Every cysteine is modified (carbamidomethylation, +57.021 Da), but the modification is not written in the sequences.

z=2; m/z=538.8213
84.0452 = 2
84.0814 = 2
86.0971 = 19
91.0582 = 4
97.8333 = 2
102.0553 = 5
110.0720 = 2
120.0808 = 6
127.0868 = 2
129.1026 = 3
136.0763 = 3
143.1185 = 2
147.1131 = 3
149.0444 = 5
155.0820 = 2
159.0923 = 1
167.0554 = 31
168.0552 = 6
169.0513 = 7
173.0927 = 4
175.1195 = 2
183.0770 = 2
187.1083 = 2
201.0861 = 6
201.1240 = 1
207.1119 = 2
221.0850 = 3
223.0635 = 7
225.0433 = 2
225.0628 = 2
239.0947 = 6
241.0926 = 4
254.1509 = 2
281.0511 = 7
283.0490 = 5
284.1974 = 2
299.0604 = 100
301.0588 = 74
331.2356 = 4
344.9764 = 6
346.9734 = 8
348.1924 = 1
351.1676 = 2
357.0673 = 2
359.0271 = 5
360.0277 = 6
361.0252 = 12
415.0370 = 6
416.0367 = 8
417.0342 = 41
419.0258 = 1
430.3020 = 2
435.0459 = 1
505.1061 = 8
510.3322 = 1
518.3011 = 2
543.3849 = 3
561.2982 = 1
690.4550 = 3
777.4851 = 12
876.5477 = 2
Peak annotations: 147.1131 y1 +K | 331.2356 y3 +AI | 430.3020 y4 +V | 543.3849 y5 +L | 690.4550 y6 +F | 777.4851 y7 +S | 876.5477 y8 +V | 201.0861 b2 +EA | 129.1026 y1-H2O | 183.0770 b2-H2O | 102.0553 a1 | 173.0927 a2 | 84.0452 imm. E-H2O | 84.0814 imm. K-NH3 | 86.0971 imm. L/I | 120.0808 imm. F
What it could be: {"EAVSFLVAIK": "high"}
Elemental formula: C51H85N11O14
Theoretical neutral mass: 1075.6277 Da
Bond coverage: 7 of 9
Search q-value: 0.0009
Protein match: Dihydrolipoyllysine-residue succinyltransferase component of 2-oxoglutarate dehydrogenase complex (sucB, Q9I3D2)
Position in protein: 387-396
Measured neutral mass: 1075.628 Da
Order not fixed by the main ion series: E1-A2, A8-I9

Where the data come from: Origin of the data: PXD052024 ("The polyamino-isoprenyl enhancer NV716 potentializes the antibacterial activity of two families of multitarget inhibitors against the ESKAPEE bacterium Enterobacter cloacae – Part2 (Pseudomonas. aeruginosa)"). Sample source (organism): Pseudomonas aeruginosa BWHPSA046. Sample details: strain: PAO1; material: total cell lysate; extract: streptavidin enrichment of desthiobiotin-clicked proteins. Proteins were subjected to digestion with trypsin. Instrument of acquisition: Q Exactive Plus. Where isotope peaks gave a fragment's charge, it was converted to its singly charged m/z.